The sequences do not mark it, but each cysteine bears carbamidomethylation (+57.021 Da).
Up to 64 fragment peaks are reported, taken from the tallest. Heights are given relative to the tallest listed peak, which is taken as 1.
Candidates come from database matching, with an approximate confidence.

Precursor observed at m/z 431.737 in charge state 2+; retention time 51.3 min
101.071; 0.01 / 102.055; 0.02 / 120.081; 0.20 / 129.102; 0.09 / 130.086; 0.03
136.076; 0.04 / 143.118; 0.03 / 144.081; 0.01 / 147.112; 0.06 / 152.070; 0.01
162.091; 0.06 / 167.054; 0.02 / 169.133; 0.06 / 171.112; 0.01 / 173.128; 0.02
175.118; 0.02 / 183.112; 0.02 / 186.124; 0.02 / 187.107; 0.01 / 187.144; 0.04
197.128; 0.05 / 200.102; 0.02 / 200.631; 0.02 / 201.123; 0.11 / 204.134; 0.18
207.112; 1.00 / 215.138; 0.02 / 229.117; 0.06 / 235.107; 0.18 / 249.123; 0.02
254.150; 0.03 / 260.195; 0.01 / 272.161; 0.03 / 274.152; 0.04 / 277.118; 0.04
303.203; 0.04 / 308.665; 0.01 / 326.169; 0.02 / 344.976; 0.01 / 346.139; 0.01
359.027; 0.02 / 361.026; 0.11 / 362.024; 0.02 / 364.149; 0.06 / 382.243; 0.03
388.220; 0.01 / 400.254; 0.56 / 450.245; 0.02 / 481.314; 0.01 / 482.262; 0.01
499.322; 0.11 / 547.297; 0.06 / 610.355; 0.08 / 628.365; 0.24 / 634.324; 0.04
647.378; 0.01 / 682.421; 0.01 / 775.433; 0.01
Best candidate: SFEVPVGK
Conf.: 0.99
Close rivals: none
PTMs: none
Bonds covered: 7 of 7
Precursor neutral mass: 861.459 Da
Fragment annotation:
147.112 → y(1)
204.134 → y(2)
303.203 → y(3)
400.254 → y(4)
200.631 → y(4)^2
499.322 → y(5)
628.365 → y(6)
775.433 → y(7)
388.220 → y(7)^2
235.107 → b(2)
364.149 → b(3)
129.102 → y(1)-H2O
130.086 → y(1)-NH3
186.124 → y(2)-H2O
187.107 → y(2)-NH3
382.243 → y(4)-H2O
610.355 → y(6)-H2O
346.139 → b(3)-H2O
207.112 → a(2)
169.133 → internal VP-CO
197.128 → internal VP
201.123 → internal EV-CO
229.117 → internal EV
249.123 → internal FE-CO
254.150 → internal PVG
277.118 → internal FE
326.169 → internal EVP
102.055 → immonium E
120.081 → immonium F

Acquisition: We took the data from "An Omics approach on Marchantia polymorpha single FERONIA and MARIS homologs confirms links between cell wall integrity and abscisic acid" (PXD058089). Origin (species): Marchantia polymorpha. Conditions of this sample: run type: fraction series; material: thallus with rhizoids; pooled conditions: Tak-1, Tak-2, Mpfer-1, Mpmri-1; extract: strong cation exchange fractionation; fraction: SCX fraction 6. The sample was digested using trypsin. Recorded with HCD fragmentation (instrument: Q Exactive Plus).